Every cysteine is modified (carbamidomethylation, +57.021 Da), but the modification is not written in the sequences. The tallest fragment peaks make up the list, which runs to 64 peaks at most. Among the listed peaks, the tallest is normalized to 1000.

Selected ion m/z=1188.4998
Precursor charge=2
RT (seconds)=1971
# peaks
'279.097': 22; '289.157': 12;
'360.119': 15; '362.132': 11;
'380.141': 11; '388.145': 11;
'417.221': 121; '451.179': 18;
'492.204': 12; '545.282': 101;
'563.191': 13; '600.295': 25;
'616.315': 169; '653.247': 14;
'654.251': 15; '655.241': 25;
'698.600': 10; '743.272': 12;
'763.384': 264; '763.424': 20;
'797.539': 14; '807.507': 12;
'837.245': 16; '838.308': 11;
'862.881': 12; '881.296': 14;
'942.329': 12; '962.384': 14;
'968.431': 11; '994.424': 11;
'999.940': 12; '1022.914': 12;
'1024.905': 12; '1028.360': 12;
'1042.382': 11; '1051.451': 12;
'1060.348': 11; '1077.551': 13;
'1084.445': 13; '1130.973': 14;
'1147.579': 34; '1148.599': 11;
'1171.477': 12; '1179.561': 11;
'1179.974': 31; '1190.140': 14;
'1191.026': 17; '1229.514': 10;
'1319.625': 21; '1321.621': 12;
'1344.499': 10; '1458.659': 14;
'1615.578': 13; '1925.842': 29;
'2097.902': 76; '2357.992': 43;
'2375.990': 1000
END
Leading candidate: DYTASDSDSDGDLDGVFAQGANR
ID confidence: 0.99
Could also be: none
Monoisotopic mass: 2374.9786 Da
Error: +2.7 ppm
Explained intensity: 78%
Bonds covered: 13 of 22
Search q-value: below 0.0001
Organism: Caulobacter vibrioides
Neutral mass: 2374.985 Da
Residues whose order the peaks leave open: S5-D6, S7-S9, G11-D12, L13-V16, G20-A21, N22-R23
Peaks accounted for: 2375.990: parent; 763.384: y7; 616.315: y6; 417.221: y4; 545.282: y5; 2097.902: y21; 1147.579: y11; 1179.974: parent-NH3^2+; 1925.842: y19; 279.097: b2; 1319.625: y13; 451.179: b4; 1130.973: y22^2+; 653.247: b6; 289.157: y2; 942.329: b9; 362.132: b3-H2O; 380.141: b3

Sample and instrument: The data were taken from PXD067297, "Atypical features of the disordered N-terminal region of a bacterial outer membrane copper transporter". The sample was prepared from Caulobacter vibrioides NA1000. Recorded for this sample: strain: NA1000; medium: PYE. enzyme=trypsin. Instrument = timsTOF Pro.